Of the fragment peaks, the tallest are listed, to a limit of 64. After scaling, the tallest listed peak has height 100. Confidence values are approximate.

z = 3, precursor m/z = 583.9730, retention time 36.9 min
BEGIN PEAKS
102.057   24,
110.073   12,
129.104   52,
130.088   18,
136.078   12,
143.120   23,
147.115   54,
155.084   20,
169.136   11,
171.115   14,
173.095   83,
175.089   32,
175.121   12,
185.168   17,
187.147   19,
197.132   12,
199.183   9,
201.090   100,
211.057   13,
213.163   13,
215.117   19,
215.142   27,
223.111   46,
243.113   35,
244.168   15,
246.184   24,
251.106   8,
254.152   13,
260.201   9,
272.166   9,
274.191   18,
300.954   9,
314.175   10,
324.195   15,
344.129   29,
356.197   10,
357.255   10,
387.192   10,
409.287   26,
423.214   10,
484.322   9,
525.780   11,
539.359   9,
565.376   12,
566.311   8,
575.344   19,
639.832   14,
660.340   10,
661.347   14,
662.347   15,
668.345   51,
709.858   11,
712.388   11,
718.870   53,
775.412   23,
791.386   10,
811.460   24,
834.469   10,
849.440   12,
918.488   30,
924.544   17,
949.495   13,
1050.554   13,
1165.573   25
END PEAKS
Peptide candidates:
1. AELTGIDTDTTKEEVK (confidence 99%)
Modified residues: none; Chemical formula: C73H124N18O31; Share of listed intensity explained: 47%; Backbone bonds with an ion: 10 of 15; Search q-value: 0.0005
Labelled peaks: 102.057 immonium E, 129.104 y1-H2O, 130.088 y1-NH3, 147.115 y1, 173.095 a2, 201.090 b2, 246.184 y2, 254.152 int. LTG-H2O, 272.166 int. LTG, 314.175 b3, 387.192 int. KEE, 525.780 y9++, 639.832 y11++, 668.345 y12++, 709.858 y13-H2O++, 718.870 y13++, 775.412 y14++, 834.469 y7, 949.495 y8, 1050.554 y9, 1165.573 y10

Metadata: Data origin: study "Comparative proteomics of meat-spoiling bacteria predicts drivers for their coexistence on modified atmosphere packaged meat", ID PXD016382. Conditions of this sample: material: bacterial cells; medium: meat simulation medium; time: exponential growth phase. Peptides were produced with trypsin as the protease. Instrument: Q Exactive HF-X (fragmentation by HCD).